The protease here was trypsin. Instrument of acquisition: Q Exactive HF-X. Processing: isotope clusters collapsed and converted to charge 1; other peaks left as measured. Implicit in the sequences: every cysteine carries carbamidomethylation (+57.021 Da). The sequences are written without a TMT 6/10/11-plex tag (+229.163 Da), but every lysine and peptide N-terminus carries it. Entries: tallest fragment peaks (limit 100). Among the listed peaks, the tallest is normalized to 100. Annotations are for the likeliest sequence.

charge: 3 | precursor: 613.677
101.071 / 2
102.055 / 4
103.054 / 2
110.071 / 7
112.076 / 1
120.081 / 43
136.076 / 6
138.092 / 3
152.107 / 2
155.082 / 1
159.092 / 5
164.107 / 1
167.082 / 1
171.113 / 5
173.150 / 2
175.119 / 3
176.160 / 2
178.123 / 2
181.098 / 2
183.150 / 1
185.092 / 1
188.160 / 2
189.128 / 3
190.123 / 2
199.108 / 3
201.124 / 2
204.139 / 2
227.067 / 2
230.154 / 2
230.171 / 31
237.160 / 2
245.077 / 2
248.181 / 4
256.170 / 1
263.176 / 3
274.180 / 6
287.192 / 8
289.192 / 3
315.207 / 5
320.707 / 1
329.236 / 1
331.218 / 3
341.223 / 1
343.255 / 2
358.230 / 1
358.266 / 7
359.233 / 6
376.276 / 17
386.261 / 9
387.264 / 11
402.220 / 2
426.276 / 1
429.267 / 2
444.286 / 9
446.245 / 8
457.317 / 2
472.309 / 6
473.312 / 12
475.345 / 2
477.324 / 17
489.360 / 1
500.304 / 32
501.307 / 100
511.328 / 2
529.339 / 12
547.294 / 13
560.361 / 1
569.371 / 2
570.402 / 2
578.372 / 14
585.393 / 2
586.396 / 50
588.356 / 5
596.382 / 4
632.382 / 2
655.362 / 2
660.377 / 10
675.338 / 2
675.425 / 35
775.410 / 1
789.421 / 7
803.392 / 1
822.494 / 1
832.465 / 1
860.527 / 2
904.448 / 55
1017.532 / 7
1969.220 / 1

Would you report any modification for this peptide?
No modifications to list.

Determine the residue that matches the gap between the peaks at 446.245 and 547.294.
Subtraction gives 101.049, which matches the residue mass of threonine (T) (101.048).

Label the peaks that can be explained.
376.28,y1 +K
477.32,y2 +T
578.37,y3 +T
675.43,y4 +P
822.49,y5 +F
331.22,b1 +T
446.25,b2 +D
547.29,b3 +T
660.38,b4 +L
789.42,b5 +E
904.45,b6 +D
1017.53,b7 +L
358.27,y1-H2O
560.36,y3-H2O
632.38,a4
102.06,imm E
120.08,imm F
230.17,intact tag

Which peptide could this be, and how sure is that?
TDTLEDLFPTTK
Estimated confidence: confident
Competing matches: none found

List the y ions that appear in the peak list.
y1, y2, y3, y4 and y5.

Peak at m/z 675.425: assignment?
Peak at m/z 675.425, assigned y4: the last 4 residues (PTTK), charge 1+.

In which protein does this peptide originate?
X-ray repair cross-complementing protein 5 (XRCC5, P13010), residues 470 to 481.